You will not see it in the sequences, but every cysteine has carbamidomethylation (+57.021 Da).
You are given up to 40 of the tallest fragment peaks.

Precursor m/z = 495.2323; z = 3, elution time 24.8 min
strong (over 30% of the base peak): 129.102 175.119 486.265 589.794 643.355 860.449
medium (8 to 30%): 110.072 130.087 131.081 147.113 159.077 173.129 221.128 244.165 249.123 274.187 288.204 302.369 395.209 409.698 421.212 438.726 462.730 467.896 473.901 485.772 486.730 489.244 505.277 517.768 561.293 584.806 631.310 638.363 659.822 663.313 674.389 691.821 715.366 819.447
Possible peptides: {"TGM[Oxidation]GSGSAGKEGGPFK": "secure, 99%"}
Formula: C61H98N18O23S; Cleavages seen: 6 of 15; Protein: C2 domain-containing protein 5 (C2CD5, Q86YS7); Location: 317-332; Measured neutral mass: 1482.675 Da
Ions assigned:
129.10 → y1-H2O
130.09 → y1-NH3
131.08 → a2
147.11 → y1
159.08 → b2
473.90 → precursor-CH4SO^3+
505.28 → y5
517.77 → y11^2+
589.79 → y13^2+
631.31 → y14-CH4SO^2+
659.82 → y15-CH4SO^2+
663.31 → y14^2+
691.82 → y15^2+

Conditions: Source organism: Homo sapiens. Recorded for this sample: material: cultured breast cancer cells. Protease: trypsin. Which fragmentation method? HCD.